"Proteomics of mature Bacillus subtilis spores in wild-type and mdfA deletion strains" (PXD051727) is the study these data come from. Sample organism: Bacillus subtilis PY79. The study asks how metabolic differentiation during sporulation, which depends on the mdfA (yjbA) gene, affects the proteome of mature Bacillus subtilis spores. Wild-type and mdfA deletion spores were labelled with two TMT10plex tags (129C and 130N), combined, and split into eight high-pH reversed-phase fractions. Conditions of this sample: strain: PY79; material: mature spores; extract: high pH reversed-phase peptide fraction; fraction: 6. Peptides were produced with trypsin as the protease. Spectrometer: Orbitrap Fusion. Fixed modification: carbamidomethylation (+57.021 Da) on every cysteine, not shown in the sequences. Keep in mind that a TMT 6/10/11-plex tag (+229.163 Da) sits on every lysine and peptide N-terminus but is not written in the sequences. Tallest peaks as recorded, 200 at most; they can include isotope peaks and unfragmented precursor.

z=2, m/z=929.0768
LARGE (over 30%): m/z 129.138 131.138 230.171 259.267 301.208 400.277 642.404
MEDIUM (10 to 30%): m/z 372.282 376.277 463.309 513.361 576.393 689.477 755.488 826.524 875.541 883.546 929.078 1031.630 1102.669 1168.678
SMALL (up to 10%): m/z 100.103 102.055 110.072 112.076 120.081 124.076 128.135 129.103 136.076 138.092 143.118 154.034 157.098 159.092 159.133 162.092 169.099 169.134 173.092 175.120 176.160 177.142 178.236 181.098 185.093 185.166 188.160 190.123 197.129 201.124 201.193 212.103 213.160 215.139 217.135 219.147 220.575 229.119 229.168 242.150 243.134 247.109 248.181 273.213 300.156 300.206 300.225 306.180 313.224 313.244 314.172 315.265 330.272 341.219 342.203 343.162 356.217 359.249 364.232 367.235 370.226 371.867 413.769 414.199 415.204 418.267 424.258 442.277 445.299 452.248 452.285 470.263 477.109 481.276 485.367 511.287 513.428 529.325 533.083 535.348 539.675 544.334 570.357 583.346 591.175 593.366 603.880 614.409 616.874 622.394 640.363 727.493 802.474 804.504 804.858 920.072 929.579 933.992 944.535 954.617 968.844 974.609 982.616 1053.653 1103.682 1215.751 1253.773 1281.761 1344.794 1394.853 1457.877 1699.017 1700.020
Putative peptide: AVLELAGVADILSK
ID confidence: 99%
Calculated mass: 1856.1388 Da; Error: +0.1 ppm; Share of listed intensity explained: 75%; Bond coverage: 13 of 13; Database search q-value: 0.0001; Source protein: Small ribosomal subunit protein uS5 (rpsE, P21467); Organism: Bacillus subtilis; Observed mass: 1856.139 Da; Order not fixed by the main ion series: none
Peak annotations:
mz,ion
642.40,b4
129.14,reporter
230.17,cleaved tag
400.28,b2
131.14,reporter
301.21,b1
755.49,b5
883.55,b7
463.31,y2
513.36,b3
826.52,b6
1168.68,b10
689.48,y4
376.28,y1
576.39,y3
1031.63,y8
929.08,precursor++
875.54,y6
1102.67,y9
372.28,a2
273.21,a1
614.41,a4
982.62,b8
804.50,y5
1215.75,y10
727.49,a5
1344.79,y11
1457.88,y12
974.61,y7
1281.76,b11
929.58,precursor++ iso1
485.37,a3
1053.65,b9
954.62,a8
343.16,internal-GVAD
1103.68,y9 iso1
1394.85,b12
243.13,internal-LE
445.30,y2-H2O
1253.77,a11
213.16,internal-VL
342.20,internal-VLE
129.10,internal-GV-CO
920.07,precursor-H2O++
300.16,internal-ADI
201.12,internal-LS
128.14,reporter
229.12,internal-DI
102.06,immonium E
341.22,internal-LAGV
359.25,y1-NH3
314.17,internal-ELA
242.15,internal-LAG
215.14,internal-LE-CO
356.22,internal-LEL
185.17,internal-VL-CO
157.10,internal-GV